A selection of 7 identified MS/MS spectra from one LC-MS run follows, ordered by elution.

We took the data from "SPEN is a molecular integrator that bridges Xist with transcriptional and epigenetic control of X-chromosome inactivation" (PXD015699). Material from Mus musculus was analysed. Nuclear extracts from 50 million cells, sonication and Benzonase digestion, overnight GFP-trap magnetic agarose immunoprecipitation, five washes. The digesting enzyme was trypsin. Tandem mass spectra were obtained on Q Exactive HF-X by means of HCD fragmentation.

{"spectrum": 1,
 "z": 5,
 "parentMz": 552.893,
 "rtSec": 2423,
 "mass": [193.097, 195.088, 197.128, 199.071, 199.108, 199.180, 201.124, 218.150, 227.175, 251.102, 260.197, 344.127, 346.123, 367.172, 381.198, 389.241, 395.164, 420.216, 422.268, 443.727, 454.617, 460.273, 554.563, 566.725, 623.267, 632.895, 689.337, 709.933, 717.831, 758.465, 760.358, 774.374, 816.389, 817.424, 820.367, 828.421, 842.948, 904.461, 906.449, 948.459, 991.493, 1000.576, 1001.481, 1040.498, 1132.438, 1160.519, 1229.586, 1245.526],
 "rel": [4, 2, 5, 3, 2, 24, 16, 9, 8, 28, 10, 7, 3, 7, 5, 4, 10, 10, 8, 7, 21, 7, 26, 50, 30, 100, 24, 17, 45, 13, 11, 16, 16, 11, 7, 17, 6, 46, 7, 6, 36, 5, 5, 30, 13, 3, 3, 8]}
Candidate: HWNHPDSEELPGPPIAKPQRVTVR 90%
Modifications: none
Formula: C123H190N38O35
Calculated mass: 2759.4256 Da
Bonds covered: 6 of 23
Taxon: Mus musculus
Residues whose order the peaks leave open: H1-E9, P14-P18, Q19-R24
Peak assignments: 632.895 = y11++ | 566.725 = b9++ | 623.267 = b10++ | 454.617 = y12+++ | 709.933 = y13++ | 1132.438 = b9 | 758.465 = y6 | 1245.526 = b10 | 422.268 = y11+++ | 346.123 = internal SEE

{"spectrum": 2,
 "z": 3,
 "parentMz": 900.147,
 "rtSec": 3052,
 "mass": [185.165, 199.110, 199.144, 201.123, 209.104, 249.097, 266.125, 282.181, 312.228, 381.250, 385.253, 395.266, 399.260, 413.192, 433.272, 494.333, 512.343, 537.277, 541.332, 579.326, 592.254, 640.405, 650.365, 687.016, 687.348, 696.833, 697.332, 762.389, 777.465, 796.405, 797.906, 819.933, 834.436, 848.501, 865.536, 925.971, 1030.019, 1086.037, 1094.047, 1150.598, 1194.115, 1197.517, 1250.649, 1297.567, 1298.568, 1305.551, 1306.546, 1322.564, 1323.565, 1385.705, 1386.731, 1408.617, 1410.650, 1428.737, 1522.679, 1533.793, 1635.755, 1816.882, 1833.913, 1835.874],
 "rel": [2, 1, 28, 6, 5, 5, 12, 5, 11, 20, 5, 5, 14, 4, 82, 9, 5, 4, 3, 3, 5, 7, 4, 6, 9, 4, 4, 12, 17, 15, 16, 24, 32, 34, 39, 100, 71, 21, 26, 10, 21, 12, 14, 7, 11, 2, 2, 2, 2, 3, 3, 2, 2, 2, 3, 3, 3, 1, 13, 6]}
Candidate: VVLSLQHAPDATSNSTPDPQRVPLR 90%
Modifications: none
Formula: C116H192N36O38
Calculated mass: 2697.4198 Da
Bonds covered: 11 of 24
Taxon: Mus musculus
Residues whose order the peaks leave open: P9-D10, A11-D18, P19-Q20, R21-V22, P23-R25
Peak assignments: 925.971 = y17++ | 433.272 = y7++ | 1030.019 = b20++ | 865.536 = y7 | 848.501 = b8 | 199.144 = b2 | 1094.047 = y20++ | 819.933 = y15++ | 1194.115 = y22++ | 381.250 = b4-H2O | 777.465 = b7 | 796.405 = y22+++ | 399.260 = b4 | 1250.649 = y23++ | 1833.913 = b18 | 266.125 = internal QH | 312.228 = b3 | 1150.598 = y21++ | 494.333 = b5-H2O | 640.405 = b6 | 201.123 = internal LS | 209.104 = internal HA | 512.343 = b5 | 385.253 = y3 | 1816.882 = b18-NH3 | 199.110 = internal TP

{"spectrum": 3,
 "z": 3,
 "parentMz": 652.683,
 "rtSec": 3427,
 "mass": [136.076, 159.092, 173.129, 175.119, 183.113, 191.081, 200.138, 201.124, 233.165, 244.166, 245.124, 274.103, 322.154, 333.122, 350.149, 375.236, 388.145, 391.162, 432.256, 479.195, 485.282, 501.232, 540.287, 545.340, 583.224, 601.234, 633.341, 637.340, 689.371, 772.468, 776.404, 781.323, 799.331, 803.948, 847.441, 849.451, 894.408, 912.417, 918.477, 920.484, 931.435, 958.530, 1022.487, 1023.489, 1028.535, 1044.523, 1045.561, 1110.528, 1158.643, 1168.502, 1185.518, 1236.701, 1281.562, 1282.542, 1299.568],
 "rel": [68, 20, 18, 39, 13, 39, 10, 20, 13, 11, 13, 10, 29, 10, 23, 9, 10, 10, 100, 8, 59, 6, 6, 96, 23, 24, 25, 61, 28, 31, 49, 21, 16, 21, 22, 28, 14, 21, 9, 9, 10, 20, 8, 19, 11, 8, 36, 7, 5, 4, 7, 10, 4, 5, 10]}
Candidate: YWELQGSTLKIPHVER 90%
Modifications: none
Formula: C90H138N24O25
Calculated mass: 1955.0265 Da
Bonds covered: 6 of 15
Taxon: Mus musculus
Residues whose order the peaks leave open: Y1-W2, L4-Q5, G6-I11, H13-E15
Peak assignments: 136.076 = Y immonium | 637.340 = y5 | 175.119 = y1 | 322.154 = a2 | 350.149 = b2 | 803.948 = y14++ | 159.092 = W immonium | 1236.701 = y11 | 479.195 = b3 | 540.287 = y4
Apparently also in the isolation window: EGYHNPTISGENLIGLSR, 3+, precursor 653.00. Ions: 375.236 = y3 | 432.256 = y4 | 545.340 = y5 | 601.234 = b5 | 772.468 = y7 | 799.331 = b7 | 912.417 = b8 | 958.530 = y9 | 1045.561 = y10 | 1158.643 = y11 | 1185.518 = b11

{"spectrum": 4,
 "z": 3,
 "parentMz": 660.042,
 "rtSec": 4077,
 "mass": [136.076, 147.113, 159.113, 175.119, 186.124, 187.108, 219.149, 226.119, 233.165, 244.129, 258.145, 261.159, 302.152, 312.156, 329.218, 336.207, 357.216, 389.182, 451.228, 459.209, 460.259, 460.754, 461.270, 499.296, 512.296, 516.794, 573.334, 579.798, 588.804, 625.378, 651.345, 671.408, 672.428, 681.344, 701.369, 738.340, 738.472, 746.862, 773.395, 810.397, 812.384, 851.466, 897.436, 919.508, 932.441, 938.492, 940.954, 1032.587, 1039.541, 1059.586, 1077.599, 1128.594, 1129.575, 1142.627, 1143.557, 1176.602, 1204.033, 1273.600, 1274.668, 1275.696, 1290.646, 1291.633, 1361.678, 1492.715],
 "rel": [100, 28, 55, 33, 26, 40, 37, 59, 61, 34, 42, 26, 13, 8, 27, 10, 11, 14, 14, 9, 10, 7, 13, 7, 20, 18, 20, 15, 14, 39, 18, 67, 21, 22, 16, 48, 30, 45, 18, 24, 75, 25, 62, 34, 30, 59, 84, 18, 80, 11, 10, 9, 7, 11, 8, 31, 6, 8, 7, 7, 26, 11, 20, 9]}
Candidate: NRQILLYSATFPLSVQK 99%
Modifications: none
Formula: C91H148N24O25
Calculated mass: 1977.1047 Da
Bonds covered: 8 of 16
Taxon: Mus musculus
Residues whose order the peaks leave open: N1-I4, S8-A9, T10-F11, P12-L13, S14-Q16
Peak assignments: 136.076 = Y immonium | 671.408 = y6 | 258.145 = y2-NH3 | 625.378 = b5 | 919.508 = y8 | 738.472 = b6 | 147.113 = y1 | 512.296 = b4 | 461.270 = y4 | 1059.586 = b9 | 357.216 = y3-NH3 | 1142.627 = b10-H2O | 336.207 = y6++ | 460.259 = y8++ | 1077.599 = y10
Apparently also in the isolation window: VSGLMMANHTSISSLFER, 3+, precursor 660.66. Ions: 175.119 = y1 | 187.108 = b2 | 244.129 = b3 | 451.228 = y3 | 651.345 = y5 | 851.466 = y7 | 938.492 = y8 | 1039.541 = y9 | 1176.602 = y10 | 1290.646 = y11 | 1361.678 = y12 | 1492.715 = y13

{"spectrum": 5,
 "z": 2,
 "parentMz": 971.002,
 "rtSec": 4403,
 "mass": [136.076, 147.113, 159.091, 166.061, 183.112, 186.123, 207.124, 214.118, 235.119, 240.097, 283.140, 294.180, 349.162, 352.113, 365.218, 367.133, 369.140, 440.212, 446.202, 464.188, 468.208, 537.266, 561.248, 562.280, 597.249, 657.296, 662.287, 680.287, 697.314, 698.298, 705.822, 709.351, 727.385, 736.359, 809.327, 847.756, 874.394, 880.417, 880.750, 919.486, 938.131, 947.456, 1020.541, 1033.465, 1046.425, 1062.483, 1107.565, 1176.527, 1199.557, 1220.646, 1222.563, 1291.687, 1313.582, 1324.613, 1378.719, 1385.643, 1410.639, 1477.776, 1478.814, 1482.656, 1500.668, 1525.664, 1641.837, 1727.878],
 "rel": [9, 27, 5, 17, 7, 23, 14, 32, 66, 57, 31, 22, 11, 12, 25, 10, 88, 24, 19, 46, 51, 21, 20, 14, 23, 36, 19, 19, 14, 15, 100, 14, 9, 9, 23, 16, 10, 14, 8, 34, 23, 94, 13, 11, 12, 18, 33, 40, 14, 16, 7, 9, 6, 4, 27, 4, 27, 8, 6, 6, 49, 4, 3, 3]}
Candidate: NVSYVSAISTPIFSAQEK 99%
Modifications: none
Formula: C87H137N21O29
Calculated mass: 1939.9891 Da
Bonds covered: 11 of 17
Taxon: Mus musculus
Residues whose order the peaks leave open: N1-V2, S3-Y4, P11-I12, S14-E17
Peak assignments: 919.486 = y8 | 1107.565 = y10 | 214.118 = b2 | 283.140 = b3-H2O | 147.113 = y1 | 1378.719 = y13 | 186.123 = a2 | 446.202 = b4-H2O | 1220.646 = y11 | 562.280 = y5 | 709.351 = y6 | 1020.541 = y9 | 1291.687 = y12 | 136.076 = Y immonium | 1477.776 = y14 | 1727.878 = y16

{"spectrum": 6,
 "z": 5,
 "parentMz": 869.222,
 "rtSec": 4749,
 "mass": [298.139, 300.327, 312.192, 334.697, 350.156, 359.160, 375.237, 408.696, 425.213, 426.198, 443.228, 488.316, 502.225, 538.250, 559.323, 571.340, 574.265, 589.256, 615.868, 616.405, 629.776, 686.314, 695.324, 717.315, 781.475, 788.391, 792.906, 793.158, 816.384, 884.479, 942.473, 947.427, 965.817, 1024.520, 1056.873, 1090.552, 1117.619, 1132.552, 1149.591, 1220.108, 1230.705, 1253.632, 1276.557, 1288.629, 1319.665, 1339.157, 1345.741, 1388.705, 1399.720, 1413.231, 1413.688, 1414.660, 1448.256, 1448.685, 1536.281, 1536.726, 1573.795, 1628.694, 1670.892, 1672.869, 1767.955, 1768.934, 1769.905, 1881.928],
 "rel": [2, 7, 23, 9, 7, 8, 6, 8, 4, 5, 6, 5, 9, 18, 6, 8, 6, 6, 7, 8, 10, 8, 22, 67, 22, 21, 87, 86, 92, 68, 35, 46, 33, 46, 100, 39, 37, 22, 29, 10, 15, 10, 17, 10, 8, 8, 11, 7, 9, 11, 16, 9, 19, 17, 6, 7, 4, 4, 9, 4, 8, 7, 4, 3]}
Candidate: SREESQVMGTGNLQSTMLEGHGMNPPDLDLSAIDDKILSR 90%
Modifications: none
Formula: C179H297N53O66S3
Calculated mass: 4341.0675 Da
Bonds covered: 17 of 39
Taxon: Mus musculus
Residues whose order the peaks leave open: S1-E4, G9-N12, S15-M17, L18-N24, P26-L28, S31-D35, L38-R40
Peak assignments: 816.384 = b7 | 884.479 = y16++ | 717.315 = b6 | 947.427 = b8 | 1117.619 = y10 | 942.473 = y26+++ | 695.324 = b13++ | 788.391 = a7 | 538.250 = internal PPDLD | 1276.557 = b12 | 1230.705 = y11 | 1345.741 = y12 | 1253.632 = y23++ | 629.776 = b12-H2O++ | 1670.892 = y15 | 502.225 = b4 | 359.160 = b6++ | 686.314 = b13-H2O++ | 616.405 = y5 | 1767.955 = y16 | 408.696 = b7++ | 350.156 = b6-H2O++ | 589.256 = b5 | 375.237 = y3 | 559.323 = y10++ | 443.228 = internal NLQS | 488.316 = y4

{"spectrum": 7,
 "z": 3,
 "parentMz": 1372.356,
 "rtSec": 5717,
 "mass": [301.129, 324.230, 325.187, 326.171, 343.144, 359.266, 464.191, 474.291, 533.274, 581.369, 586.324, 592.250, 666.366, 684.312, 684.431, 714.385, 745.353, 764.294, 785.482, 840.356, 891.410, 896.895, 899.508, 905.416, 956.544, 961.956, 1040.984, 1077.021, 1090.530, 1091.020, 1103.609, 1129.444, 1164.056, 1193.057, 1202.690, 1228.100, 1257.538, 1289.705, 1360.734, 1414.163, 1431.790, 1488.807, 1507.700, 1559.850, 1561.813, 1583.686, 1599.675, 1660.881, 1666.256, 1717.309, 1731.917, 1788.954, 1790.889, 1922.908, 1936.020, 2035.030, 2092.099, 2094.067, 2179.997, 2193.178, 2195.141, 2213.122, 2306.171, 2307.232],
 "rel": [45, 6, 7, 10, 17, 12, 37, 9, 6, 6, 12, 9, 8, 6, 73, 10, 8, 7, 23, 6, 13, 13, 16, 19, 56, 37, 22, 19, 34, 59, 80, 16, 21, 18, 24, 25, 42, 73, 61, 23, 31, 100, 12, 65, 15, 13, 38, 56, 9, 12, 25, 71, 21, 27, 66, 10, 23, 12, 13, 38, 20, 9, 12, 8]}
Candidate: NWYQGDNHNKPMNPLITGVFGATAGAASVFGNTPLDVIK 99%
Modifications: none
Formula: C185H280N50O55S
Calculated mass: 4114.0371 Da
Bonds covered: 28 of 38
Taxon: Mus musculus
Residues whose order the peaks leave open: N1-W2, G5-D6, N7-N9, P11-N13, P14-L15, P34-L35, V37-K39
Peak assignments: 1488.807 = y15 | 1103.609 = y10 | 684.431 = y6 | 1289.705 = y12 | 1788.954 = y19 | 1936.020 = y20 | 1559.850 = y16 | 1360.734 = y13 | 1660.881 = y17 | 956.544 = y9 | 301.129 = b2 | 1257.538 = b10 | 1599.675 = b13 | 2193.178 = y23 | 464.191 = b3 | 961.956 = b16++ | 1090.530 = b19++ | 1431.790 = y14 | 1922.908 = b16 | 1731.917 = y18 | 1228.100 = b22++ | 1202.690 = y11 | 2092.099 = y22 | 785.482 = y7 | 1040.984 = b18++ | 1164.056 = b20++ | 905.416 = b15++ | 343.144 = internal PMN | 1129.444 = b9 | 899.508 = y8 | 2179.997 = b19 | 896.895 = b15-NH3++ | 359.266 = y3 | 326.171 = internal PLD | 474.291 = y4 | 592.250 = b4 | 666.366 = internal PMNPLI | 325.187 = internal NPL | 764.294 = b6 | 581.369 = internal PLITGV | 840.356 = b14-NH3++ | 324.230 = internal PLI